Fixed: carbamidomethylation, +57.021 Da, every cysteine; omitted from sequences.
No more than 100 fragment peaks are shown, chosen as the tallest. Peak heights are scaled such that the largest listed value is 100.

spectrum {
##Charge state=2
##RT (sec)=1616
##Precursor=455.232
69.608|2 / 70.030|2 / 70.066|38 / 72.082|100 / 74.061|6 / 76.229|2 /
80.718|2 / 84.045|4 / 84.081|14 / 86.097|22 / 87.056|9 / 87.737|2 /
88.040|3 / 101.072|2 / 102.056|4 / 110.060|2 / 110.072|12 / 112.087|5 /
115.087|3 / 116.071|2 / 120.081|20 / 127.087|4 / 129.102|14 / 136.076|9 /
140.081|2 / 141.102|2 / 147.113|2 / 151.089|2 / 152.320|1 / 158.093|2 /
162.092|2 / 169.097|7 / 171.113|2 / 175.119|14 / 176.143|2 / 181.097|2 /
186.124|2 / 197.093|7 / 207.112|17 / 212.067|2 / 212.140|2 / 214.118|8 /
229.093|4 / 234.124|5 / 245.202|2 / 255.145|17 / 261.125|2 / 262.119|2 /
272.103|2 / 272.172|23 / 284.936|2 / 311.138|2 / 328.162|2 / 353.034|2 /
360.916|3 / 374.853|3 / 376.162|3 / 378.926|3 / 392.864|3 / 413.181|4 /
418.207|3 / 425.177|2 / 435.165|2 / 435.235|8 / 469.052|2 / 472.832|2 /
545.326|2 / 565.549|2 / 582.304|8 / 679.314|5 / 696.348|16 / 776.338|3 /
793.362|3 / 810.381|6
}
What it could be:
#1 VNNFYPR, probability 99%
Modified residues: none; Molecular formula: C42H60N12O11; Backbone bonds with an ion: 5 of 6; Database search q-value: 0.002; From protein: Ig kappa chain C region, A allele (P01836); Protein positions: 28-34; Order taken from the database: V1-N2
Peak identities: y1 at 175.119; y2 at 272.172; y3 at 435.235; y4 at 582.304; y5 at 696.348; b2 at 214.118; b3 at 328.162; y1-NH3 at 158.093; y2-NH3 at 255.145; y3-NH3 at 418.207; y5-NH3 at 679.314; y6-NH3 at 793.362; b2-NH3 at 197.093; b3-NH3 at 311.138; a2 at 186.124; int NN at 229.093; int NF-CO at 234.124; int YP at 261.125; int NF at 262.119; int NNF at 376.162; Imm-P at 70.066; Imm-V at 72.082; Imm-N at 87.056; Imm-R-NH3 at 112.087; Imm-F at 120.081; Imm-Y at 136.076

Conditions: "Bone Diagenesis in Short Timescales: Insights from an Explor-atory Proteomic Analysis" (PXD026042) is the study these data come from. Species sampled: Rattus rattus. Exploratory bottom-up proteomics of rat limb bones to see how post-mortem conditions affect bone protein decay over short forensic timescales. Whole carcasses and excised fleshed limbs were exposed on a plastic surface, and defleshed bones were buried in soil. Samples were retrieved at intervals over 28 weeks, with 0-week controls. Sample details: material: limb bone; extract: acid-insoluble guanidine hydrochloride extract. The digesting enzyme was trypsin. Which instrument? Q Exactive HF.